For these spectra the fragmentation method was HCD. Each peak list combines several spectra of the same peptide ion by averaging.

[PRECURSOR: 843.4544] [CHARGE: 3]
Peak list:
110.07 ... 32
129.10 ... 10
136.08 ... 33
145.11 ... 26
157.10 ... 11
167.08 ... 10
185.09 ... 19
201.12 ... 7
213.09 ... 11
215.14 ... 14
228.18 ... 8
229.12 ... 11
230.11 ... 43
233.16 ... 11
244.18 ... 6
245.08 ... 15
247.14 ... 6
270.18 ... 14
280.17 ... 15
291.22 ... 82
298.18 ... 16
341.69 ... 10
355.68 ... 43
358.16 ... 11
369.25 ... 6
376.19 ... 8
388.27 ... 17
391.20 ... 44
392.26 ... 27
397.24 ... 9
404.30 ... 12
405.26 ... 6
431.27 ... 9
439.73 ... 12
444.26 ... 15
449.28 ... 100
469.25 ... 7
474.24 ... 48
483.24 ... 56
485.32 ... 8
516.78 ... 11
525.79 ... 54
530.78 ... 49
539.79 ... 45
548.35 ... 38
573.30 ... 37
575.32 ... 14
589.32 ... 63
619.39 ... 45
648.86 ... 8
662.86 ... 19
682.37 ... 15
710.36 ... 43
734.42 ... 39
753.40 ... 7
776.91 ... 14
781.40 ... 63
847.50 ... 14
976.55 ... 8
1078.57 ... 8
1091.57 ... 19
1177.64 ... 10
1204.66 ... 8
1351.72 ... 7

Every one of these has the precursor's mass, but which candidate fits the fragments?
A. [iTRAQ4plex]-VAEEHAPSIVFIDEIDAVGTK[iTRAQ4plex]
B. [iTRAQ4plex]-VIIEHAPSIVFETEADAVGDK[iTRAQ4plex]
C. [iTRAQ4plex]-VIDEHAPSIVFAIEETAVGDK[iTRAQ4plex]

The answer is [iTRAQ4plex]-VAEEHAPSIVFIDEIDAVGTK[iTRAQ4plex], option A.

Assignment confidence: high
Annotated peaks: 110.07 [Imm-H]; 129.10 [int. VG-CO]; 145.11 [intact tag]; 157.10 [int. VG]; 167.08 [int. PS-H2O]; 185.09 [int. PS]; 201.12 [int. SI]; 229.12 [int. ID]; 244.18 [b1]; 245.08 [int. DE]; 247.14 [int. VF]; 280.17 [int. PSI-H2O]; 291.22 [y1]; 298.18 [int. PSI]; 355.68 [b5++]; 358.16 [int. IDE]; 376.19 [int. FID]; 391.20 [b6++]; 392.26 [y2]; 397.24 [int. PSIV]; 431.27 [y3-H2O]; 439.73 [b7++]; 444.26 [b3]; 449.28 [y3]; 474.24 [b8-H2O++]; 483.24 [b8++]; 530.78 [b9-H2O++]; 539.79 [b9++]; 548.35 [y4]; 573.30 [b4]; 589.32 [b10++]; 619.39 [y5]; 662.86 [b11++]; 682.37 [a5]; 710.36 [b5]; 734.42 [y6]; 753.40 [a6]; 776.91 [b13++]; 781.40 [b6]; 847.50 [y7]; 976.55 [y8]; 1078.57 [b9]; 1091.57 [y9]; 1177.64 [b10]; 1204.66 [y10]; 1351.72 [y11]